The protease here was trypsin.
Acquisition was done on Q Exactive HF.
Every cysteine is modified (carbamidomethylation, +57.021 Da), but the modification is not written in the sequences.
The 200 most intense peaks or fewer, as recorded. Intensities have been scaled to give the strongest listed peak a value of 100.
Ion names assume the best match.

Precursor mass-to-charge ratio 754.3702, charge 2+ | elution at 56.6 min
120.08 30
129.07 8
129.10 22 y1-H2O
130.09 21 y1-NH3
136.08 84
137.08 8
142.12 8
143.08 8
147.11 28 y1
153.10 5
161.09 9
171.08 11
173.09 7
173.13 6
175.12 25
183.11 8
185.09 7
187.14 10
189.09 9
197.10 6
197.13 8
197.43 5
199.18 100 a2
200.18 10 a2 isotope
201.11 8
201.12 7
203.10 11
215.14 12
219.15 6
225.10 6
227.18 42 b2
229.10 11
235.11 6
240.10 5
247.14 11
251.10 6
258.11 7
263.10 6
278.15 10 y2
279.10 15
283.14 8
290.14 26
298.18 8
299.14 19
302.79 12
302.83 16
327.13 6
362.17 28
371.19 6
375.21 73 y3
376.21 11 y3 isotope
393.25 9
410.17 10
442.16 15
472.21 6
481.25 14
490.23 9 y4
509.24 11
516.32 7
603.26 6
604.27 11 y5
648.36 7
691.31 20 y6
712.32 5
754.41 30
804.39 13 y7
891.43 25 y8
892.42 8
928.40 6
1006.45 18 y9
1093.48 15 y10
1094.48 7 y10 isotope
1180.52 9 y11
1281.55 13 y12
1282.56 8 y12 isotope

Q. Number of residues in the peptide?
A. 14 amino acid residues.

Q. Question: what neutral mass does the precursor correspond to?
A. The m/z less the proton mass (1.00728), all multiplied by 2, is 1506.726 Da.

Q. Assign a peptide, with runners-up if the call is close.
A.
* LLTSSN(+0.98)SLSNDPMK - 99%